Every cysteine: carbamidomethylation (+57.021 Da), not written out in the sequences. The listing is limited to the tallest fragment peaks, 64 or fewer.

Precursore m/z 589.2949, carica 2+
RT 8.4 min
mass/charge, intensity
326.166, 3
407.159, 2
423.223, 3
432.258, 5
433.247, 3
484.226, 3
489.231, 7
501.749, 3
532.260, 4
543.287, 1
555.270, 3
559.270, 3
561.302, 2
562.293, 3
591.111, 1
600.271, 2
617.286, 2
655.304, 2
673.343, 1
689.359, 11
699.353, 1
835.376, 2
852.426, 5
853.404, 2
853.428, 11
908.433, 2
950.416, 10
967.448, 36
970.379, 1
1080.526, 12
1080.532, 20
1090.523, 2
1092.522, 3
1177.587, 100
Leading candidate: PIDYQEKER - 99%
Elemental formula: C51H80N14O18; Monoisotopic mass: 1176.5775 Da; Matched intensity: 79%; Backbone bonds with an ion: 6 of 8; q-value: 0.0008; Stretches of unproven order: K7-R9
Explained peaks:
* 1177.587 = precursor
* 967.448 = y7
* 1080.532 = y8
* 689.359 = y5
* 950.416 = y7-NH3
* 489.231 = b4
* 852.426 = y6
* 432.258 = y3
* 532.260 = y8-NH3++
* 326.166 = b3
* 484.226 = y7++
* 561.302 = y4
* 407.159 = DYQ internal
* 617.286 = b5
* 600.271 = b5-NH3
* 543.287 = y4-H2O

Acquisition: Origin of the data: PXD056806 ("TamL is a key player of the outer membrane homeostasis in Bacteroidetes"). Organism(s): Flavobacterium johnsoniae. Experimental condition: medium: CYE medium. The digestion used trypsin. Analysis was carried out on timsTOF Pro.